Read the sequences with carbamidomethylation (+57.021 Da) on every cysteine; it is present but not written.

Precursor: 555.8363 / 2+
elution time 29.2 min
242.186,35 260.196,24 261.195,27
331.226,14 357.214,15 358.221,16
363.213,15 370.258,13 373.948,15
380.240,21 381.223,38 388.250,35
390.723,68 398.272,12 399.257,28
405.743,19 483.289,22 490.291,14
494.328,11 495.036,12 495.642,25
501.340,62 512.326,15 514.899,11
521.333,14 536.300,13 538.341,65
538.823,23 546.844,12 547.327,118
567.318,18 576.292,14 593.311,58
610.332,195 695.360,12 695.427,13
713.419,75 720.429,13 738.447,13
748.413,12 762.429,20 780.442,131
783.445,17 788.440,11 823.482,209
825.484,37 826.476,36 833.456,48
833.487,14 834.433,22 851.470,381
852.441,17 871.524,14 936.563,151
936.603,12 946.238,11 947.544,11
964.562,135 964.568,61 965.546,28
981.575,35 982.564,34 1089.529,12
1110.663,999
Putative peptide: QLRPDLGALK
Probability: 0.99
Other possibilities: nothing close
Molecular formula: C49H87N15O14
Monoisotopic mass: 1109.6557 Da
Intensity explained: 79%
Bond coverage: 6 of 9
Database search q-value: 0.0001
Source protein: Uncharacterized isomerase CC_3221 (CC_3221, Q9A3I3)
Location: 159-168
Order not fixed by the main ion series: Q1-R3, P4-D5
Fragment annotation: [(242.186, "y2-H2O+"), (260.196, "y2+"), (357.214, "y7++"), (370.258, "a3+"), (380.240, "b3-H2O+"), (381.223, "b3-NH3+"), (388.250, "y4+"), (390.723, "b7++"), (483.289, "y9-NH3++"), (501.340, "y5+"), (547.327, "precursor-NH3++"), (567.318, "int. PDLGAL"), (593.311, "b5-NH3+"), (610.332, "b5+"), (713.419, "y7+"), (762.429, "b7-H2O+"), (780.442, "b7+"), (823.482, "a8+"), (833.456, "b8-H2O+"), (834.433, "b8-NH3+"), (851.470, "b8+"), (936.563, "a9+"), (947.544, "b9-NH3+"), (964.562, "b9+"), (1110.663, "precursor+")]

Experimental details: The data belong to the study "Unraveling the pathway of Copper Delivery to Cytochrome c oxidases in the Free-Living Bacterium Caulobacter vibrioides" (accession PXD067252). Sample: Caulobacter vibrioides NA1000. The sample: strain: NA1000; material: whole cells. The proteins underwent trypsin digestion. Measurements were performed with timsTOF Pro as the instrument.